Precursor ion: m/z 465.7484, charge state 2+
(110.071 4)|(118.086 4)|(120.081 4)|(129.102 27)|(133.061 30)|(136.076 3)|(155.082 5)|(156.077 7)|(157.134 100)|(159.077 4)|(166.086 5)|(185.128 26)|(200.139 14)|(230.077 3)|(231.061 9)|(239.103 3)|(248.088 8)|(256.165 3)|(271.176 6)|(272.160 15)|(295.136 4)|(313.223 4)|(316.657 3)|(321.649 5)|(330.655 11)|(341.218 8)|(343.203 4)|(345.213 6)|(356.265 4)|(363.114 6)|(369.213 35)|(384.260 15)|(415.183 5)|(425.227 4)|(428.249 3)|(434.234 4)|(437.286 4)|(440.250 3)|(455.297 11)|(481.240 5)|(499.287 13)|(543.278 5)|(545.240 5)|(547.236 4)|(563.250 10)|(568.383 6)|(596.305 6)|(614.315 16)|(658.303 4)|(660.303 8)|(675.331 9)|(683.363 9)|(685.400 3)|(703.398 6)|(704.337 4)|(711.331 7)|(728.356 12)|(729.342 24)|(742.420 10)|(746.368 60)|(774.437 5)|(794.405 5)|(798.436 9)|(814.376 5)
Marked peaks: y1 +N (133.06), y2 +D (248.09), y3 +D (363.11), y5 +AI (547.24), y6 +K (675.33), y7 +A (746.37), b2 +AI (185.13), b3 +A (256.17), b4 +K (384.26), b5 +A (455.30), b6 +I (568.38), b8 +DD (798.44), y2-H2O (230.08), y2-NH3 (231.06), y6-NH3 (658.30), y7-H2O (728.36), y7-NH3 (729.34), b5-H2O (437.29), a2 (157.13), a4 (356.27), AK internal (200.14), AKA internal (271.18), IAK internal (313.22), AIDD internal (415.18), KAID internal (428.25)
Peptide call: AIAKAIDDN (near certain)
PTMs: none | Backbone bonds with an ion: 7 of 8 | Observed mass: 929.482 Da
Another precursor seems to contribute: M[Oxidation]TDKAPPGV (2+, m/z 466.23): y1 (118.09), y3 (272.16), y4 (369.21), y5 (440.25), b5 (563.25), b6 (660.30), b8 (814.38)

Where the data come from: The sample was obtained from Homo sapiens. Sample conditions: extract: HLA-I bound peptides (immunoprecipitation). No protease digestion was performed before the peptides were measured. Acquisition details: instrument Orbitrap Fusion Lumos, fragmentation HCD.